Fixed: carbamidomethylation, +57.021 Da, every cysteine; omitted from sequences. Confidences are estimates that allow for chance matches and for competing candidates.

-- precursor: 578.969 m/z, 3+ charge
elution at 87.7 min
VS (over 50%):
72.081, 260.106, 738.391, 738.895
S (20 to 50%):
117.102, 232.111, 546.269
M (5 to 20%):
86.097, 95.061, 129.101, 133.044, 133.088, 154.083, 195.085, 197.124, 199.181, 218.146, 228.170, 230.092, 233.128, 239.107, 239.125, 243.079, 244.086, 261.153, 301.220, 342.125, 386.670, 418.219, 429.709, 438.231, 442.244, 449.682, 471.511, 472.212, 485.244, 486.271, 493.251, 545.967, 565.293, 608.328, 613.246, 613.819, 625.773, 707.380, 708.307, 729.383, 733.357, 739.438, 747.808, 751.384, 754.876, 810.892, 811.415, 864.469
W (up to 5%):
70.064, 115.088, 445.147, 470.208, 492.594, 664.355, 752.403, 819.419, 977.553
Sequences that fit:
1. VCPYTHLLSVFWGR (99%)
Formula: C82H119N21O19S | Theoretical neutral mass: 1733.8712 Da | Backbone bonds with an ion: 7 of 13 | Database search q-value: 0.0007 | From protein: peptide-methionine (S)-S-oxide reductase (L484_018939, W9RJD5) | Protein positions: 88-101 | Measured neutral mass: 1733.885 Da
Annotated peaks:
ion	m/z
y3	418.219
y5	664.355
y6	751.384
y7	864.469
y8	977.553
y10++	608.328
y12++	738.391
y12+++	492.594
b2	260.106
y12-H2O++	729.383
a2	232.111
Imm-P	70.064
Imm-V	72.081
Imm-L/I	86.097
Imm-C(cam)	133.044
y12++ M+1	738.895

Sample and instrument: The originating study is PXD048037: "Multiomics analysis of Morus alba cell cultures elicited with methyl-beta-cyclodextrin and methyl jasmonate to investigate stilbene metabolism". The sample material stems from Morus alba. Recorded for this sample: material: suspension culture cells; extract: total protein, phenol extraction, tryptic digest; time: 72 h. Digested with trypsin. Spectra were acquired by CID fragmentation; the instrument was 6550 iFunnel Q-TOF LC/MS.